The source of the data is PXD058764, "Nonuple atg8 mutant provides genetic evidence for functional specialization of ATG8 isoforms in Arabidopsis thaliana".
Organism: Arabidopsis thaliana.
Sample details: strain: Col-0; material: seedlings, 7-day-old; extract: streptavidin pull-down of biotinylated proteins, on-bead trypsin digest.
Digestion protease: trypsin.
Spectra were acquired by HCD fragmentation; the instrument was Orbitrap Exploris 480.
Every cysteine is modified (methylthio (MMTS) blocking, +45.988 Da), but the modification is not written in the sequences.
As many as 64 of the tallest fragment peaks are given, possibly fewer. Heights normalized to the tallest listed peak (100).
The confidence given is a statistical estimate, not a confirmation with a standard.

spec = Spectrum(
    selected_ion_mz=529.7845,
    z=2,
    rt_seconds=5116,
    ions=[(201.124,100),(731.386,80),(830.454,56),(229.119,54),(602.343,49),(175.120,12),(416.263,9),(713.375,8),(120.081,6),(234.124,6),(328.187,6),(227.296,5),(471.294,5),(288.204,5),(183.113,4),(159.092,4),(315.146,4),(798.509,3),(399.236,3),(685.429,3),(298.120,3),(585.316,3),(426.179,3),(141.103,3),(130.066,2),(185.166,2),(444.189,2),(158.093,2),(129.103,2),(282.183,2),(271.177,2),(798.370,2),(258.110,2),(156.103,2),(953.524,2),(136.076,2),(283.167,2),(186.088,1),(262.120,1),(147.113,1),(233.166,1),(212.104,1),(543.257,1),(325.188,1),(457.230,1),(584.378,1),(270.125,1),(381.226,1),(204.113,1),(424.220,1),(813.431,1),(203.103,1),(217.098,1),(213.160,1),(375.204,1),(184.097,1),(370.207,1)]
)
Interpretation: DLVEWQIR (0.99)
Mods: none
Molecular formula: C48H75N13O14
Monoisotopic mass: 1057.5556 Da
Matched intensity: 85%
Cleavages seen: 6 of 7
Peptide ends: one end was not made by the enzyme
Ion assignments:
mz,ion
158.093,y1-NH3
159.092,Imm-W
175.120,y1
185.166,internal LV-CO
201.124,a2
213.160,internal LV
229.119,b2
271.177,y2-NH3
288.204,y2
315.146,internal WQ
328.187,b3
399.236,y3-NH3
416.263,y3
426.179,internal EWQ-H2O
444.189,internal EWQ
457.230,b4
543.257,internal VEWQ
585.316,y4-NH3
602.343,y4
713.375,y5-H2O
731.386,y5
813.431,y6-NH3
830.454,y6